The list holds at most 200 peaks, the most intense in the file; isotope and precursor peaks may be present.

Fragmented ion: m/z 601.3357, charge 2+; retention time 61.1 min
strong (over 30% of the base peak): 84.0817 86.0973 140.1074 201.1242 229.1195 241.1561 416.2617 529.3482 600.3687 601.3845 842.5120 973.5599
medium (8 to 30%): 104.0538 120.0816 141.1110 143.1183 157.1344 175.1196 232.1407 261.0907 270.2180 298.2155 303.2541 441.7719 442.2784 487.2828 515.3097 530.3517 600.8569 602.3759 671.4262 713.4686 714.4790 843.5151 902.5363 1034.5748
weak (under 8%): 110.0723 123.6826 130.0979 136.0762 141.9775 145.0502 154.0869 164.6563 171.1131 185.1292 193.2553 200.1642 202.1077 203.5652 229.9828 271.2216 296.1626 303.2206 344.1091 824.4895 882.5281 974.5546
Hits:
1. DLMEK(+56.03)LK(+56.03)GR: strong, 90%
Error: +2.7 ppm; Protein match: Nicastrin (NCSTN, Q92542); Protein positions: 106-114; Organism: Homo sapiens; Stretches of unproven order: D1-L2
Peak labels:
* 175.1196 = y1+ +R
* 232.1407 = y2+ +G
* 416.2617 = y3+ +K(+56.03)
* 529.3482 = y4+ +L
* 713.4686 = y5+ +K(+56.03)
* 842.5120 = y6+ +E
* 973.5599 = y7+ +M
* 487.2828 = y7++
* 229.1195 = b2+ +DL
* 201.1242 = a2+
* 261.0907 = int(ME)
* 270.2180 = int(K(+56.03)L-CO)
* 298.2155 = int(K(+56.03)L)
* 86.0973 = Imm-L/I
* 104.0538 = Imm-M
* 530.3517 = y4+ isotope
* 843.5151 = y6+ isotope
* 974.5546 = y7+ isotope

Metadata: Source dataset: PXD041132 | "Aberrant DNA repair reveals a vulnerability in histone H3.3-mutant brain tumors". This sample is of Homo sapiens origin. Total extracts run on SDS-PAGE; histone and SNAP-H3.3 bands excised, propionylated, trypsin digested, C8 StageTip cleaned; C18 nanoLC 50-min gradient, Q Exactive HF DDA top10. Experimental condition: strain: U2OS; material: cells (histone gel bands from total extract). The proteins had been digested by trypsin. Measured on Q Exactive HF (HCD).